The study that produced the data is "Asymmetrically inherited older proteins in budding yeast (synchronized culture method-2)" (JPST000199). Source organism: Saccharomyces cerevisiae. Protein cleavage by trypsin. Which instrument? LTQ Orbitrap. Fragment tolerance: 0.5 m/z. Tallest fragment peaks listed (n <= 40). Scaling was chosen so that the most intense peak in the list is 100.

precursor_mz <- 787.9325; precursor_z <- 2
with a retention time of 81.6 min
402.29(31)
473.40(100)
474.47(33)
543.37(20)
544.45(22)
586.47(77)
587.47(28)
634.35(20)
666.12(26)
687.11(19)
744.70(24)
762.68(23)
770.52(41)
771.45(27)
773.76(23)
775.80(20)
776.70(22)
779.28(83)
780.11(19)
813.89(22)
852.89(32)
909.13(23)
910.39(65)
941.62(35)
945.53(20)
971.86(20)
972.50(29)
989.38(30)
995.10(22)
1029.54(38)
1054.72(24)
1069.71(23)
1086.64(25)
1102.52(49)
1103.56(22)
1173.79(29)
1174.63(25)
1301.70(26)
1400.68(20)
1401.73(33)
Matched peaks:
402.29 y(3)
473.40 y(4)
474.47 y(4) iso1
586.47 y(5)
587.47 y(5) iso1
634.35 b(5)
779.28 parent-H2O^2+
941.62 y(8)
972.50 b(8)-NH3
1054.72 y(9)
1102.52 b(9)
1103.56 b(9) iso1
1173.79 b(10)
1174.63 b(10) iso1
1301.70 b(11)
1400.68 b(12)
Match: IDEYLQNIIAQVR - firm
Mods: none
Theoretical neutral mass: 1573.8464 Da
Protein: DNA-directed RNA polymerase I subunit RPA135 (RPA135, P22138)
Observed mass: 1573.850 Da